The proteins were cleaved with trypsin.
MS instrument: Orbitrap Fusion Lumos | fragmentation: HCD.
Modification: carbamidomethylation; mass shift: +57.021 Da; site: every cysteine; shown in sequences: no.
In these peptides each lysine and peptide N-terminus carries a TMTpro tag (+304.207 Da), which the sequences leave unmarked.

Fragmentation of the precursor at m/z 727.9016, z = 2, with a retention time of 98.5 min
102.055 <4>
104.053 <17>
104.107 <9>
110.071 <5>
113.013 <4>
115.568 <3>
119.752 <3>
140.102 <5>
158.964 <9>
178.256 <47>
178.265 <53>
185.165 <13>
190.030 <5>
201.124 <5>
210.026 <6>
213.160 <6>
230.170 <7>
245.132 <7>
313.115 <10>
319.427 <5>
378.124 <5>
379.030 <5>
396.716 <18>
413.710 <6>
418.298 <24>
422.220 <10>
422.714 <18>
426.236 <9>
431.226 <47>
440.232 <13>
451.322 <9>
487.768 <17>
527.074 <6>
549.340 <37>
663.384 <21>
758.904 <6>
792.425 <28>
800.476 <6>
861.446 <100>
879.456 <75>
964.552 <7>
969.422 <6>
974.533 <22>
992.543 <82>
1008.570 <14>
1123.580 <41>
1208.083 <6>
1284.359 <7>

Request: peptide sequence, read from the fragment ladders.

Taking the precursor at m/z 727.9016 with its charge of 2+, we get a neutral mass of 1453.789 Da.

b ions: N-terminus first, starting mass one proton (1.007):
b1 418.298: +417.291 = L/I with the terminal +304.21
b2 549.340: +131.042 = M
b3 663.384: +114.044 = N
b4 792.425: +129.041 = E
b5 879.456: +87.031 = S
b6 992.543: +113.087 = L/I
b7 1123.580: +131.037 = M
Remaining mass between the last b ion and MH+ - H2O: 313.21 = residues left unassigned

Reading, N- to C-terminus: LMNESLM[gap 313.21] (unresolved stretches are given as masses). Read L as L or I.

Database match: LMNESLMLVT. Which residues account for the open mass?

313.21 = LVT (calculated 313.200)
Its calculated mass is 1453.785 Da, and the precursor gives 1453.789.

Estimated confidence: secure
Labelled peaks: 418.298 b1 | 549.340 b2 | 663.384 b3 | 792.425 b4 | 879.456 b5 | 992.543 b6 | 1123.580 b7 | 102.055 y1-H2O | 201.124 y2-H2O | 861.446 b5-H2O | 974.533 b6-H2O | 964.552 a6 | 185.165 LV-CO internal | 213.160 LV internal | 245.132 LM internal | 104.053 Imm-M